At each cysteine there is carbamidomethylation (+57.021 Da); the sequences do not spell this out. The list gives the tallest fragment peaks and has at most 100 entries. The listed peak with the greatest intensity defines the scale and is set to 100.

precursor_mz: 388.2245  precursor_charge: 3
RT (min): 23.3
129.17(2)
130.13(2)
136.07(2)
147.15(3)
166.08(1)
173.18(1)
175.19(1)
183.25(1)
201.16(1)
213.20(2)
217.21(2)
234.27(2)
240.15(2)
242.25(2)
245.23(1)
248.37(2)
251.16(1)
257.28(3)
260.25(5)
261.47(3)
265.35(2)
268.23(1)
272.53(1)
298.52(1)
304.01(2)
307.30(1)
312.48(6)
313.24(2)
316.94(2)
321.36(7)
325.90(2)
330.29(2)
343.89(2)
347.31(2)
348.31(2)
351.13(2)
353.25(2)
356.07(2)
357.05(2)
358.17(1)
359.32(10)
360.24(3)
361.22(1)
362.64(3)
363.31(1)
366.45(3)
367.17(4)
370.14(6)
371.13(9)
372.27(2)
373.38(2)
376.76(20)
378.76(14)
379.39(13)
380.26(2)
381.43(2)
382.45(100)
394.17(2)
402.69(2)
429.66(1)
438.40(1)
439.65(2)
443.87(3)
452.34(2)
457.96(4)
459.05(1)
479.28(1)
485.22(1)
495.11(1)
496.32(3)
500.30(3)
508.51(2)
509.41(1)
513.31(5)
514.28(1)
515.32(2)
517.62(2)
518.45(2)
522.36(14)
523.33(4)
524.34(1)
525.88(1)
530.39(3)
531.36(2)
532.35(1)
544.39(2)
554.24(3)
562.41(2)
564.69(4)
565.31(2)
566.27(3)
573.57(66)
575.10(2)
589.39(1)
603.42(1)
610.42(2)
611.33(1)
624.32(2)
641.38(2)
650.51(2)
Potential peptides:
  QRVEQYVLK (confident, 99%)
Theoretical neutral mass: 1161.6506 Da
Mass error: +0.9 ppm
Intensity explained: 34%
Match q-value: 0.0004
Neutral mass: 1161.652 Da
Interpreted peaks: 382.45 -> precursor-H2O³⁺ | 522.36 -> y4 | 359.32 -> y3 | 260.25 -> y2 | 513.31 -> b4 | 523.33 -> y4 iso1 | 147.15 -> y1 | 360.24 -> y3 iso1 | 650.51 -> y5 | 129.17 -> y1-H2O | 452.34 -> b7²⁺ | 514.28 -> b4 iso1

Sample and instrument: Conditions of this sample: run type: standard; material: synthetic tryptic peptide pool. Measured on Orbitrap Fusion ETD (CID). Fragment m/z values are accurate only to about 0.5. Material: synthetic peptides.